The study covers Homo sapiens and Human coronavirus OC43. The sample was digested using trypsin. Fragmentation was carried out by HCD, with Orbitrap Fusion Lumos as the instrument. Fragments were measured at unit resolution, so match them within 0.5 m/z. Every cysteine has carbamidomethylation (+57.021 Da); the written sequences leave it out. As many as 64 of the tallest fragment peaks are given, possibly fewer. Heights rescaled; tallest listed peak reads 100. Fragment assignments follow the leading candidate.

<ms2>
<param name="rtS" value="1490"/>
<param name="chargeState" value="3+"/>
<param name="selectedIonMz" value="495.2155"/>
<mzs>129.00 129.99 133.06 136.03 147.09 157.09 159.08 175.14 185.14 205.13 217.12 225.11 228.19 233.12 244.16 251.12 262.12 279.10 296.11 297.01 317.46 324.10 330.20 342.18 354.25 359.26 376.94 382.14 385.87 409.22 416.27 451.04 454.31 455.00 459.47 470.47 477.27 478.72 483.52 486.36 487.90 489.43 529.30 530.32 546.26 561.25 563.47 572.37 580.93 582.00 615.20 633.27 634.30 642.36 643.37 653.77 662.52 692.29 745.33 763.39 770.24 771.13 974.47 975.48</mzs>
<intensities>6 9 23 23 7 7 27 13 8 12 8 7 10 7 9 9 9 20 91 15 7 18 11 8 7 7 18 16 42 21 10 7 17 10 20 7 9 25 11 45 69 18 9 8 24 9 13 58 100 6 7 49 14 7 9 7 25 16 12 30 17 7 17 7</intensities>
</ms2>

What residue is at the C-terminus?
It is arginine (R).

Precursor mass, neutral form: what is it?
1482.625 Da = 3 × (m/z − 1.00728).

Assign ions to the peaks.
{"y_1 +R": 175.14, "y_2 +S": 262.12, "y_3 +F": 409.22, "y_3^2+": 205.13, "y_4 +H": 546.26, "y_5 +S": 633.27, "y_6 +H": 770.24, "y_6^2+": 385.87, "y_7^2+ +F": 459.47, "y_8 +G": 974.47, "y_8^2+": 487.90, "y_9^2+ +W": 580.93, "y_10^2+ +Y": 662.52, "b_2 +CY": 324.10, "y_1-H2O": 157.09, "y_2-H2O": 244.16, "y_5-H2O": 615.20, "y_8-H2O^2+": 478.72, "a_1": 133.06, "a_2": 296.11, "b_8-H2O^2+ or y_4-NH3": 529.30, "prec-H2O^3+": 489.43, "imm Y": 136.03, "imm W": 159.08, "y_5 13C": 634.30, "y_6 13C": 771.13, "y_8 13C": 975.48}

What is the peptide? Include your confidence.
CYWGFHSHFSR (confidence 99%)

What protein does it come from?
CLIP-associating protein 1 (CLASP1, Q7Z460, Homo sapiens), residues 509 to 519.

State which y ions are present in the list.
y1, y2, y3, y4, y5, y6, y7, y8, y9 and y10.

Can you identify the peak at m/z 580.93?
At m/z 580.93 the ion is y_9^2+, which denotes the last 9 residues (WGFHSHFSR), charge 2+.